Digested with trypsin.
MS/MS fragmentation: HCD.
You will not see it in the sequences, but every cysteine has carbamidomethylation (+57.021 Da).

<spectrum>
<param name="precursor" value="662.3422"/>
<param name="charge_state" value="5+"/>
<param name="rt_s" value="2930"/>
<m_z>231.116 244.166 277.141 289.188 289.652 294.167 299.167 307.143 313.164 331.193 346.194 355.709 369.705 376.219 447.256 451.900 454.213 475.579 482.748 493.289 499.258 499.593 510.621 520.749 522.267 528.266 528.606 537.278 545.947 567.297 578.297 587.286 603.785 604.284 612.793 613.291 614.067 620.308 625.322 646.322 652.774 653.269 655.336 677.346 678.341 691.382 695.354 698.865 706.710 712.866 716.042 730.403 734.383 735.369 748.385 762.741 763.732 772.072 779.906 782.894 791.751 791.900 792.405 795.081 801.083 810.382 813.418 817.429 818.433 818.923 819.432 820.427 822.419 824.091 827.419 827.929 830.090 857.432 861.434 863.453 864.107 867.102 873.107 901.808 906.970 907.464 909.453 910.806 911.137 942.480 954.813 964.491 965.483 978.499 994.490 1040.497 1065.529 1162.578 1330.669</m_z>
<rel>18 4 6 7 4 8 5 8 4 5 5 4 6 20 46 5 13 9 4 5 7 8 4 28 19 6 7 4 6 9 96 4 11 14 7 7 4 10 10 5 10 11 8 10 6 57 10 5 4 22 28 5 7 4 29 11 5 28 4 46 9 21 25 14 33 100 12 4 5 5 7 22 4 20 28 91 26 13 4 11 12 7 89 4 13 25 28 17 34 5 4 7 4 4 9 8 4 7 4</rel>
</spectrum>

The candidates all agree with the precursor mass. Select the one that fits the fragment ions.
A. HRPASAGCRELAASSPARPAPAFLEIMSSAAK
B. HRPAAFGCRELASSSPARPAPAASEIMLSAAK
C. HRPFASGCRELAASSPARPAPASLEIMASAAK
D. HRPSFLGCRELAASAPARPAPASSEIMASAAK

Chosen: D (HRPSFLGCRELAASAPARPAPASSEIMASAAK). For the b and y ions, the match counts are 4 for A, 3 for B, 13 for C and 37 for D.

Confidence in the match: 0.99
Fragment matches:
b4-NH3++	231.116
b2-NH3	277.141
y3	289.188
y6++	289.652
b2	294.167
b5++	313.164
y7++	346.194
b6++	369.705
y4	376.219
y5	447.256
b11+++	451.900
b12+++	475.579
internal-PARPA	493.289
b13+++	499.258
b13+++ iso1	499.593
b14+++	528.266
b14+++ iso1	528.606
y6	578.297
b5	625.322
b11++	677.346
y7	691.382
b12++	712.866
b20+++	716.042
y15-NH3++	735.369
b13++	748.385
b22+++	772.072
b14-H2O++	782.894
b14++	791.900
b14++ iso1	792.405
b23+++	801.083
y17-H2O++	818.923
y8	820.427
b15++	827.419
y17++	827.929
b24+++	830.090
y26+++	857.432
y18++	863.453
b25+++	873.107
y19++	906.970
y9	907.464
b26+++	910.806
b26+++ iso1	911.137
y20++	942.480
y10	994.490
y11	1065.529
y12	1162.578
y14	1330.669